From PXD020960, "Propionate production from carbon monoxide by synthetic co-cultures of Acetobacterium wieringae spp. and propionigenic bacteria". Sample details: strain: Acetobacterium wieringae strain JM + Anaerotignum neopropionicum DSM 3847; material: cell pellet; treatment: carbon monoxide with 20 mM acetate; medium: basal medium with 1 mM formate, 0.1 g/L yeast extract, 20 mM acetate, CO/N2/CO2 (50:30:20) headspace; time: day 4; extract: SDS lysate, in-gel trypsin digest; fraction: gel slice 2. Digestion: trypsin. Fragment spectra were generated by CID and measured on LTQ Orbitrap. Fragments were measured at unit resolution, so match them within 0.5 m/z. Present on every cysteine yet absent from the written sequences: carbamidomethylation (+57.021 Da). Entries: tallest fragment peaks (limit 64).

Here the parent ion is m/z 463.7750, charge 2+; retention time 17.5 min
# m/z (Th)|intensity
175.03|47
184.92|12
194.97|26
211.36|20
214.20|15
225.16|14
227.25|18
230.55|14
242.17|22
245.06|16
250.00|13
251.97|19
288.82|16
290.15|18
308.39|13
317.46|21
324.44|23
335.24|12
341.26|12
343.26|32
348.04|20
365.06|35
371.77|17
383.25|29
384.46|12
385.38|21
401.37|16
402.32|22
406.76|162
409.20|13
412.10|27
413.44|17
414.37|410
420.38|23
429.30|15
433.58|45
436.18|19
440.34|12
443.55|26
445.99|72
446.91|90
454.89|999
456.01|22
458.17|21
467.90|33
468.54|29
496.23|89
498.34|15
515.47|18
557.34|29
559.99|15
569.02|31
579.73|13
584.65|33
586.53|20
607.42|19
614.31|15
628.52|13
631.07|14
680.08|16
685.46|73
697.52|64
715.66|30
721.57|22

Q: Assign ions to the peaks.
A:
y1 +R 175.03
y4 +PAA 414.37
y7 +TGI 685.46
b2 +QL 242.17
b3 +T 343.26
b4-NH3 383.25
b5-NH3 496.23
p-H2O++ 454.89

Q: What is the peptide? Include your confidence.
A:
1. QLTGIPAAR (fairly high)

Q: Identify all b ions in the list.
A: b2 and b3.

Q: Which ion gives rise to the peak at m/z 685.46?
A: The m/z 685.46 peak is y7, meaning the last 7 residues (TGIPAAR), charge 1+.

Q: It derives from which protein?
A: Chaperone protein DnaK (dnaK, A0ABY6HHA2, Acetobacterium wieringae), residues 431 to 439; number of other genes with the same peptide: 1.